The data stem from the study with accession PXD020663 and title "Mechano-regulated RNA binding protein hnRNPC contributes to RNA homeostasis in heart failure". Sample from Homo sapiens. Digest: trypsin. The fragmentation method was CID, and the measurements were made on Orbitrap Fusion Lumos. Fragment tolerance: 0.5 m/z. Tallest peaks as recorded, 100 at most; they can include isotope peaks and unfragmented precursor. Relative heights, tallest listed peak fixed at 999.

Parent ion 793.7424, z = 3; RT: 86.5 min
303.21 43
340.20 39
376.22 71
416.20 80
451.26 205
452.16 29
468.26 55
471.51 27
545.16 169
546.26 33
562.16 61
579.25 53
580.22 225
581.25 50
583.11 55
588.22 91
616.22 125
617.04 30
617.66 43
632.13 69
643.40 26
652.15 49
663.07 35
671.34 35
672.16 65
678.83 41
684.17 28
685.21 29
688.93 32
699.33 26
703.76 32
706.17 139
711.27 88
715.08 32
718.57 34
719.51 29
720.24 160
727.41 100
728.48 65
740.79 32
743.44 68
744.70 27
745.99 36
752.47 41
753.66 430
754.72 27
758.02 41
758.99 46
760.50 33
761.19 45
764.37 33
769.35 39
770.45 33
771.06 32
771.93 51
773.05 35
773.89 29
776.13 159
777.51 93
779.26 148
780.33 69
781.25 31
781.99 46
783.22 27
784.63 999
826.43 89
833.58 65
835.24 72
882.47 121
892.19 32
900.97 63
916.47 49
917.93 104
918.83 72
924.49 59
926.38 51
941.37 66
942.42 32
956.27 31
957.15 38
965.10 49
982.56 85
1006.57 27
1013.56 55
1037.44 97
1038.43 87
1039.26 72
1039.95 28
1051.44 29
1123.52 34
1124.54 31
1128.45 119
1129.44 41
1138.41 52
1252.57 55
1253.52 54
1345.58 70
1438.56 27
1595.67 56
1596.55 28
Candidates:
1) (+304.21)-APDPVPELQDSFYAELQR, 0.99
Matched intensity: 23%
Bond coverage: 12 of 17
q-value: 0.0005
Protein: Isoform 2 of Synaptopodin 2-like protein (SYNPO2L, Q9H987-2)
Residues: 20-37
Protein's organism: Homo sapiens
Precursor neutral mass: 2378.205 Da
Fragment matches: y2 at 303.21; b1 at 376.22; y3 at 416.20; y4 at 545.16; y4 13C at 546.26; b3 at 588.22; y5 at 616.22; y5 13C at 617.04; b11^2 at 727.41; y6 at 779.26; y6 13C at 780.33; b13^2 at 882.47; b14^2 at 917.93; y7 at 926.38; b15^2 at 982.56; y8 at 1013.56; b8 at 1123.52; b8 13C at 1124.54; y9 at 1128.45; y9 13C at 1129.44; y13 at 1595.67; y13 13C at 1596.55